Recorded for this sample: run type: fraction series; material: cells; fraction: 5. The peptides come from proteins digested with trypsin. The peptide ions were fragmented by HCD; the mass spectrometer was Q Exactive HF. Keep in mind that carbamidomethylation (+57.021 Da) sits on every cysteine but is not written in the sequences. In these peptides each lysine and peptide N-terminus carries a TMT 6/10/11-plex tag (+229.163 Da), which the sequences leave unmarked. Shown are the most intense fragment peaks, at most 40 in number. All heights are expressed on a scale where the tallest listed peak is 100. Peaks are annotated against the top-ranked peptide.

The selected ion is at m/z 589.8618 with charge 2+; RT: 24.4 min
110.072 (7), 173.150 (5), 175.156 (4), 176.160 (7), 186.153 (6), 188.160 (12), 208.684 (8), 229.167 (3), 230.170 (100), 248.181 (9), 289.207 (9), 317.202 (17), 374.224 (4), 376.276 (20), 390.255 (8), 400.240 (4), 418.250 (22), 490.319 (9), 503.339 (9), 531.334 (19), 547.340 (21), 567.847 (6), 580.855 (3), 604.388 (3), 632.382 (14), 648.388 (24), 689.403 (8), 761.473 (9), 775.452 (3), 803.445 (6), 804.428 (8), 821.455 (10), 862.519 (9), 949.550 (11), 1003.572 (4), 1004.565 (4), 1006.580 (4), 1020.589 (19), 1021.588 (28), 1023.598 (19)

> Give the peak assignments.
- y_1 +K, 376.28
- y_2 +N, 490.32
- y_3 +G, 547.34
- y_4 +T, 648.39
- y_5 +L, 761.47
- y_6 +T, 862.52
- b_1 +S, 317.20
- b_2 +T, 418.25
- b_3 +L, 531.33
- b_4 +T, 632.38
- b_5 +G, 689.40
- b_6 +N, 803.45
- b_2-H2O, 400.24
- a_1, 289.21
- a_2, 390.26
- a_3, 503.34
- a_4, 604.39
- a_6, 775.45
- precursor-H2O^2, 580.86
- intact tag, 230.17

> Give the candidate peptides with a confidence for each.
STLTGNK
P(correct): 99%

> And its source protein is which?
Ribosome biogenesis protein WDR12 (WDR12, Q9GZL7), residues 292 to 298.

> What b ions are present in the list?
b1, b2, b3, b4, b5 and b6.

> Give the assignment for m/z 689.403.
The ion observed at m/z 689.403 is b_5. It represents the first 5 residues (STLTG), charge 1+.

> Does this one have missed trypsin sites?
It has none.